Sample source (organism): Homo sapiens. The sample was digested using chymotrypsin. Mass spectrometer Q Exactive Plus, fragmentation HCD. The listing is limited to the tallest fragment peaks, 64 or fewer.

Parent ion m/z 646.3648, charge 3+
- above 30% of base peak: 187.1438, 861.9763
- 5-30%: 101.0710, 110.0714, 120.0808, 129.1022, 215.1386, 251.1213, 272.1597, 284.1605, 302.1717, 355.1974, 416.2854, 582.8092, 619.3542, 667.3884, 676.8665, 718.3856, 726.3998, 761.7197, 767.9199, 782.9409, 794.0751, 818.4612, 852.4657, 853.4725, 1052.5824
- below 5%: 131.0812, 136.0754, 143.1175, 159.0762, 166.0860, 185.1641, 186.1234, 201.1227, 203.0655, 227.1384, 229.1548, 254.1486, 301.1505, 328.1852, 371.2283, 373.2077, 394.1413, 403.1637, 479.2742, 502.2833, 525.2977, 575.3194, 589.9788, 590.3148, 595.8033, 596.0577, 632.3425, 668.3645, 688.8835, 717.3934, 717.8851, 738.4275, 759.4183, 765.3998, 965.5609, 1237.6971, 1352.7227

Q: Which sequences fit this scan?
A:
#1 TLSALVDGKSINAGGHKVGL | confident

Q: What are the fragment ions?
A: y4 (416.2854) | y7 +GGH (667.3884) | y8 +A (738.4275) | y9 +N (852.4657) | y11 +SI (1052.5824) | y13 +GK (1237.6971) | y13^2 (619.3542) | y14 +D (1352.7227) | y14^2 (676.8665) | y15^2 +V (726.3998) | y16^2 +L (782.9409) | y17^2 +A (818.4612) | y18^2 +S (861.9763) | b2 +TL (215.1386) | b3 +S (302.1717) | b4 +A (373.2077) | y15-H2O^2 (717.3934) | y15-NH3^2 (717.8851) | b3-H2O (284.1605) | b4-H2O (355.1974) | a2 (187.1438) | internal SA-CO (131.0812) | internal SA (159.0762) | internal GK (186.1234) | internal LS (201.1227) | internal LSA-H2O (254.1486) | internal LSA (272.1597) | internal DGK (301.1505) | internal LVD (328.1852) | internal SALV (371.2283) | imm(H) (110.0714) | y9+i (853.4725)

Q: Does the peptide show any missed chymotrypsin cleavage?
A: The enzyme failed to cut after L2 and L5, giving a count of 2.

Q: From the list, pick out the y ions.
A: y4, y7, y8, y9, y11, y13, y14, y15, y16, y17 and y18.

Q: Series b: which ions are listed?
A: b2, b3 and b4.